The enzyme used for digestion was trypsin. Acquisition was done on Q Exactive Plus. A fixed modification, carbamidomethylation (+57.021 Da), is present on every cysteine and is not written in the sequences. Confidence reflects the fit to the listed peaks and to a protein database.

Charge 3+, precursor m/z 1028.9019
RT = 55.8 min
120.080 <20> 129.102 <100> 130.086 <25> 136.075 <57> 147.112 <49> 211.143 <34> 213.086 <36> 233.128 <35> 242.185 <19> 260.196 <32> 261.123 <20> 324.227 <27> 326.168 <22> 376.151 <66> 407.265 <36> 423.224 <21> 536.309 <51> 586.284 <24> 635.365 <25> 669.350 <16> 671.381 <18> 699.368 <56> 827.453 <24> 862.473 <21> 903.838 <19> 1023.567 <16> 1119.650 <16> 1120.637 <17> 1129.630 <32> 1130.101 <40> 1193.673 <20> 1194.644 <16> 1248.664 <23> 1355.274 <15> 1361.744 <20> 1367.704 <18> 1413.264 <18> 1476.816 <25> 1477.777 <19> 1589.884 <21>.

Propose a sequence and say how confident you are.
{"YPDPLIKPNDTIKLDLEENKIVEFIK": "99%"}

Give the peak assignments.
F immonium (120.080); y(1)-H2O (129.102); y(1)-NH3 (130.086); Y immonium (136.075); y(1) (147.112); int(PL) (211.143); int(PD) (213.086); a(2) (233.128); y(2)-H2O (242.185); y(2) (260.196); b(2) (261.123); int(PLI) (324.227); int(DPL) (326.168); b(3) (376.151); y(3) (407.265); int(PDPL) (423.224); y(4) (536.309); b(5) (586.284); y(5) (635.365); b(6) (699.368); b(7) (827.453); b(15)²⁺ (862.473); y(9) (1119.650); y(19)²⁺ (1129.630); y(20)²⁺ (1193.673); y(10) (1248.664); y(23)²⁺ (1355.274); y(11) (1361.744); b(12) (1367.704); b(24)²⁺ (1413.264); y(12) (1476.816); b(13)-H2O (1477.777); y(13) (1589.884)

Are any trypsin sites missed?
Missed cleavage count: 2; located after K13 and K20.

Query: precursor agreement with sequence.
m/z calculated: 1028.9004. Resulting error: +1.4 ppm.

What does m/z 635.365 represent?
The peak at m/z 635.365 is y(5): the last 5 residues (VEFIK), charge 1+.